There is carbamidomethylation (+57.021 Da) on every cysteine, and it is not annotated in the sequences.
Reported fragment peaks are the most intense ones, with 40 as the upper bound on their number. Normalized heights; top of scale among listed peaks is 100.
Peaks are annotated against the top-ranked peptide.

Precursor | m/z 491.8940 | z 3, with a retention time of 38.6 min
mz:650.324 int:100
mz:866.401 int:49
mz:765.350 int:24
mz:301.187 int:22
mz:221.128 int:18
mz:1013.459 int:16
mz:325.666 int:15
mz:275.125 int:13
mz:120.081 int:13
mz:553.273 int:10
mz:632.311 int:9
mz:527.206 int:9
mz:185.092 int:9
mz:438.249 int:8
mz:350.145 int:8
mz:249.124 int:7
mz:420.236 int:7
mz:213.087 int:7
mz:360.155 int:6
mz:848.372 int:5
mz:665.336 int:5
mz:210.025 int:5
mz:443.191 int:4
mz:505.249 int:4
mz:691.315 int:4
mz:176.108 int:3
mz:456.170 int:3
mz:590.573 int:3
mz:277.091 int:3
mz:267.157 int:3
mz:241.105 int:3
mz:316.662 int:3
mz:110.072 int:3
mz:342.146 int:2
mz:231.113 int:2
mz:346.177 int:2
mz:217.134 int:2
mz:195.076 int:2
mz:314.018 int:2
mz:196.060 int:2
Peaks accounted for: 301.187 y3+ +PGK; 438.249 y4+ +H; 553.273 y5+ +D; 650.324 y6+ +P; 325.666 y6++; 765.350 y7+ +D; 866.401 y8+ +T; 213.087 b2+ +DP; 360.155 b3+ +F; 420.236 y4-H2O+; 632.311 y6-H2O+; 316.662 y6-H2O++; 195.076 b2-H2O+; 342.146 b3-H2O+; 443.191 b4-H2O+; 691.315 b6-H2O+; 185.092 a2+; 221.128 internal FT-CO; 231.113 internal FT-H2O; 249.124 internal FT; 346.177 internal PFT; 350.145 internal PDH; 110.072 imm. H; 120.081 imm. F
Peptide call: DPFTFTDPDHPGK 99%
Calculated monoisotopic mass: 1472.6572 Da
Error: +2.0 ppm
Share of listed intensity explained: 80%
Backbone bonds with an ion: 8 of 12
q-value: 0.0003
Measured neutral mass: 1472.660 Da
Order taken from the database: D1-P2, T4-F5, P11-K13

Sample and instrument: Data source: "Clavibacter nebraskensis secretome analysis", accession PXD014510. Taxon: Clavibacter nebraskensis NCPPB 2581. Digestion enzyme: trypsin. Instrument of acquisition: Q Exactive.